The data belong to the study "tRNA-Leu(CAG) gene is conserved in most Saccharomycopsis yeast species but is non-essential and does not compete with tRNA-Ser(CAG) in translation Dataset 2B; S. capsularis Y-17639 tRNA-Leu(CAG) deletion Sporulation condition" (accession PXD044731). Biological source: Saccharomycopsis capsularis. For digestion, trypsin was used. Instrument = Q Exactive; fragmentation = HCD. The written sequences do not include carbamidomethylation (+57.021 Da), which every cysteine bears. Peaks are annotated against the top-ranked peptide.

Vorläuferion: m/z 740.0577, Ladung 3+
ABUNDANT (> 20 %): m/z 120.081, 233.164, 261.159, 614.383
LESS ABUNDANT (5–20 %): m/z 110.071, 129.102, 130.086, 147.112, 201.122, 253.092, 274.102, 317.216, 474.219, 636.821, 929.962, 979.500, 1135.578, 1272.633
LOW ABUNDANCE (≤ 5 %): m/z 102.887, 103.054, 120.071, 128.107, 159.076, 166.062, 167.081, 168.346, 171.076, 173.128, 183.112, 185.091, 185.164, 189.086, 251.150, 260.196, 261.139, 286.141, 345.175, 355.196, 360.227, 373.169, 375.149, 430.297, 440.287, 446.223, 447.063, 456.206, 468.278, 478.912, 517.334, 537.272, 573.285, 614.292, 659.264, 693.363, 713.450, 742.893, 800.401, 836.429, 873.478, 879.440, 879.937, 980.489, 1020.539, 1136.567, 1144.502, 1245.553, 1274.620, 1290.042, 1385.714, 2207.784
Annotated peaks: {"147.112": "y1", "260.196": "y2", "317.216": "y3", "430.297": "y4", "517.334": "y5", "614.383": "y6", "713.450": "y7", "873.478": "y8", "1020.539": "y9", "1135.578": "y10", "1272.633": "y11", "636.821": "y11++", "1385.714": "y12", "693.363": "y12++", "742.893": "y13++", "800.401": "y14++", "879.440": "y16++", "929.962": "y17++", "979.500": "y18++", "261.159": "b2", "360.227": "b3", "129.102": "y1-H2O", "130.086": "y1-NH3", "233.164": "a2", "159.076": "internal-SA", "167.081": "internal-PS-H2O", "171.076": "internal-TS-H2O", "173.128": "internal-VT-CO", "183.112": "internal-VT-H2O", "185.091": "internal-PS", "189.086": "internal-TS", "201.122": "internal-VT", "251.150": "internal-IH", "253.092": "internal-HD", "274.102": "internal-SAD", "355.196": "internal-PSLG", "373.169": "internal-SADV", "375.149": "internal-TSAD", "468.278": "internal-PSLGL", "110.071": "imm. H", "120.081": "imm. F", "879.937": "y16++ M+1"}
Matches:
- FIVTSADVIHDFCVPSLGLK (99%)
Matched intensity: 84%; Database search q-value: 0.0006; Protein: Cytochrome c oxidase polypeptide II (DASC09_054680, A0AAV5QWC0); Protein positions: 18-37; Observed mass: 2217.151 Da; Residues whose order the peaks leave open: F1-I2, S5-A6